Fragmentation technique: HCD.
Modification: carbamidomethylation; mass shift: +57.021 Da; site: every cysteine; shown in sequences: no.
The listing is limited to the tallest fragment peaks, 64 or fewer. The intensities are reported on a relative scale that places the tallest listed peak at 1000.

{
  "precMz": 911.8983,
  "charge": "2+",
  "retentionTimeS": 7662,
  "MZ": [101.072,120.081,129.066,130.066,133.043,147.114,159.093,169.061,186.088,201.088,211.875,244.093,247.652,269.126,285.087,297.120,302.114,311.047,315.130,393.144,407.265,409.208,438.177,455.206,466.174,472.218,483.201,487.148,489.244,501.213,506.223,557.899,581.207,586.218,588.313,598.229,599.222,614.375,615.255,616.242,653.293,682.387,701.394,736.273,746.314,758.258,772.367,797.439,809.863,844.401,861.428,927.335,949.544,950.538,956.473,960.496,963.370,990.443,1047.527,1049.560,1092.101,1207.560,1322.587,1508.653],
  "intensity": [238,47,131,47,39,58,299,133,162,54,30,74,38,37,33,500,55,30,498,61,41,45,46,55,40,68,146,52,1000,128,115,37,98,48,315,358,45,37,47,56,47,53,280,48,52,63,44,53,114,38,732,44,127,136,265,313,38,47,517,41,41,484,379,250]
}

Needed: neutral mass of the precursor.
That works out to 1821.782 Da: (m/z − 1.00728) × 2.

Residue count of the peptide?
A total of 15 residues.

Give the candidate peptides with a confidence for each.
  EGQWDCSVCLVRNEA	very high, 99%

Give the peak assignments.
- 101.072: Q immonium
- 133.043: C(cam) immonium
- 159.093: W immonium
- 169.061: b2-H2O
- 186.088: int GQ
- 201.088: y2-H2O
- 244.093: int NE
- 297.120: b3-H2O
- 302.114: int WD
- 315.130: b3
- 472.218: y4-NH3
- 483.201: b4-H2O
- 489.244: y4
- 501.213: b4
- 588.313: y5
- 598.229: b5-H2O
- 616.242: b5
- 701.394: y6
- 746.314: y12-NH3²⁺
- 758.258: b6-H2O
- 809.863: y13-H2O²⁺
- 844.401: y7-NH3
- 861.428: y7
- 960.496: y8
- 1047.527: y9
- 1207.560: y10
- 1322.587: y11
- 1508.653: y12

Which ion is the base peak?
m/z 489.244 represents y4, namely the last 4 residues (RNEA), charge 1+.

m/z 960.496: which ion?
mz=960.496; ion=y8; description=the last 8 residues (VCLVRNEA), charge 1+